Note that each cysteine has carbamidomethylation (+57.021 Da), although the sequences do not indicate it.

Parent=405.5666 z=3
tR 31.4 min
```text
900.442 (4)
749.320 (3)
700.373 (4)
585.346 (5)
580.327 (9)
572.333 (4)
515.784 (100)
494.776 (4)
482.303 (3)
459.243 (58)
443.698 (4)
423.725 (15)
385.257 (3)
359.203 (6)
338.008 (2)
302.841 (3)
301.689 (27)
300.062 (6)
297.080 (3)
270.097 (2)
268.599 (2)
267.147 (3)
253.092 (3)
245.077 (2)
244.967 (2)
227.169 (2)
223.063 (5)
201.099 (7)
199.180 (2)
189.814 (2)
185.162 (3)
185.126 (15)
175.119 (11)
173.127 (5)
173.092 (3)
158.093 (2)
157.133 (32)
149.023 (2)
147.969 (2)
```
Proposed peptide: ALLAEDASLRR 0.99
PTMs: none; Monoisotopic mass: 1213.6779 Da; Precursor mass error: +0.1 ppm; Observed mass: 1213.678 Da; Order not fixed by the main ion series: A7-R10
Fragment ions:
m/z 157.13: a2
m/z 158.09: y1-NH3
m/z 175.12: y1
m/z 185.13: b2
m/z 245.08: internal ED
m/z 301.69: y5 2+
m/z 359.20: y6 2+
m/z 423.73: y7 2+
m/z 459.24: y8 2+
m/z 515.78: y9 2+
m/z 572.33: y10 2+
m/z 585.35: y5-NH3
m/z 700.37: y6-NH3

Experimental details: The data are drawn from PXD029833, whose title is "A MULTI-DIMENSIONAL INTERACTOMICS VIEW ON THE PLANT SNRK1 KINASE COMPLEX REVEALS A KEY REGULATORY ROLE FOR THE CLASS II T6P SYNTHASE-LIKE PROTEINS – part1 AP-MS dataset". Material from Arabidopsis thaliana was analysed. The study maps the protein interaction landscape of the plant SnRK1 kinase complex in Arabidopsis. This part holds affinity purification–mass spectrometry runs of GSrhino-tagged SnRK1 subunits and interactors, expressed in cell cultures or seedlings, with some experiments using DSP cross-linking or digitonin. For digestion, trypsin was used.